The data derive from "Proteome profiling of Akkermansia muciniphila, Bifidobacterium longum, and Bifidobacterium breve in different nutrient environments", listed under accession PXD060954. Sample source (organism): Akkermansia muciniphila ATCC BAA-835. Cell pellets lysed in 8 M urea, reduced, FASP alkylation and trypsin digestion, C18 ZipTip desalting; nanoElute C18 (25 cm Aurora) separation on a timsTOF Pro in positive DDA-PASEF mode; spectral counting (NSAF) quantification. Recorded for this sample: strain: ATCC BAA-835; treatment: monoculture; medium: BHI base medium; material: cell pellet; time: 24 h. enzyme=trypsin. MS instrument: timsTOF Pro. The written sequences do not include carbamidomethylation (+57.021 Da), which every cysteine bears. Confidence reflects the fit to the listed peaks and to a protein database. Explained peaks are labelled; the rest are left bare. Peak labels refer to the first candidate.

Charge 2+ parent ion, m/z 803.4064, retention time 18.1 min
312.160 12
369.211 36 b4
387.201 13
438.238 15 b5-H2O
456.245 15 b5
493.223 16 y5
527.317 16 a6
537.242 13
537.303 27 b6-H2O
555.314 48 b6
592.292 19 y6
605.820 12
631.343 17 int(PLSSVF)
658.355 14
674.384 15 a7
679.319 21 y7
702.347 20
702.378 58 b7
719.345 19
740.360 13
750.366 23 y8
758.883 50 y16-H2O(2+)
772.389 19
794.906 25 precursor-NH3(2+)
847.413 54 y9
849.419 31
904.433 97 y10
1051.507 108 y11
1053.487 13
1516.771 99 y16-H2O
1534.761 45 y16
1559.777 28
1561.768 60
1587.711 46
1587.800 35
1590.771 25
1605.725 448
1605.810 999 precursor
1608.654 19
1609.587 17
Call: APLSSVFGPASVDSSGK
Match probability: 0.99
Modified residues: none
Calculated mass: 1604.8046 Da
Explained intensity: 68%
Protein: Dephospho-CoA kinase (coaE, B2UR38)
Species: Akkermansia muciniphila
Observed mass: 1604.798 Da
Order not shown by the fragments: P2-S4, D13-K17